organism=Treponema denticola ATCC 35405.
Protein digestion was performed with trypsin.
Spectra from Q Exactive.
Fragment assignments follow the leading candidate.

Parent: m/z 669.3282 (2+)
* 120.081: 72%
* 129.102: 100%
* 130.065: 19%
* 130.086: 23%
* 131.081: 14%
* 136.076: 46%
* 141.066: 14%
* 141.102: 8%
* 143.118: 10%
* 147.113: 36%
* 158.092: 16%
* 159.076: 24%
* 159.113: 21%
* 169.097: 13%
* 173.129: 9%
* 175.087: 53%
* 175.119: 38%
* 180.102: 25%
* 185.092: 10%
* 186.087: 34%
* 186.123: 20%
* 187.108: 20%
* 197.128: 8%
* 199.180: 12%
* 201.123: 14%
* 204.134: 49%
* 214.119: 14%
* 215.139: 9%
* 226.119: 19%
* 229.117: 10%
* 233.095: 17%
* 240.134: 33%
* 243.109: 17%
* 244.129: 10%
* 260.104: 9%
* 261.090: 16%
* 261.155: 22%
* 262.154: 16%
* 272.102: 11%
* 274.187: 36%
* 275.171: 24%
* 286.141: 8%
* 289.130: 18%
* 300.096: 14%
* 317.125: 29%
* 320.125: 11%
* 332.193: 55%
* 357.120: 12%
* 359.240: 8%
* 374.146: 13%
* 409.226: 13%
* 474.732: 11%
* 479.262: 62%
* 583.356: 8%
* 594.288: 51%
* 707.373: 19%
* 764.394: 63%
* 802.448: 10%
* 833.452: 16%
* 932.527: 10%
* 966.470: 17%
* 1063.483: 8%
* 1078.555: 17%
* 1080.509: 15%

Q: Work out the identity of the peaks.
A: 147.113 (y1 +K) | 204.134 (y2 +G) | 275.171 (y3 +A) | 332.193 (y4 +G) | 479.262 (y5 +F) | 594.288 (y6 +D) | 707.373 (y7 +I) | 764.394 (y8 +G) | 966.470 (y9 +W[Oxidation]) | 1080.509 (y10 +N) | 159.076 (b2 +AS) | 1063.483 (b10) | 129.102 (y1-H2O) | 130.086 (y1-NH3) | 186.123 (y2-H2O) | 187.108 (y2-NH3) | 474.732 (y9-H2O²⁺) | 141.066 (b2-H2O) | 240.134 (b3-H2O) | 131.081 (a2) | 186.087 (internal GAG) | 201.123 (internal ID-CO) | 214.119 (internal VN) | 229.117 (internal ID) | 260.104 (internal W[Oxidation]G) | 286.141 (internal GID) | 289.130 (internal NW[Oxidation]-CO) | 317.125 (internal NW[Oxidation]) | 320.125 (internal DFG) | 374.146 (internal NW[Oxidation]G) | 120.081 (immonium F)

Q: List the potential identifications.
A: ASVNW[Oxidation]GIDFGAGK
Posterior probability: 90%
Not ruled out: -

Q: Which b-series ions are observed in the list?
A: b2 and b10.

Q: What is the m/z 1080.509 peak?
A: The annotation at m/z 1080.509 is y10, which stands for the last 10 residues (NWGIDFGAGK), charge 1+.

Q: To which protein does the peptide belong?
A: Major outer sheath protein (TDE_0405, F7IWF6), residues 30 to 42.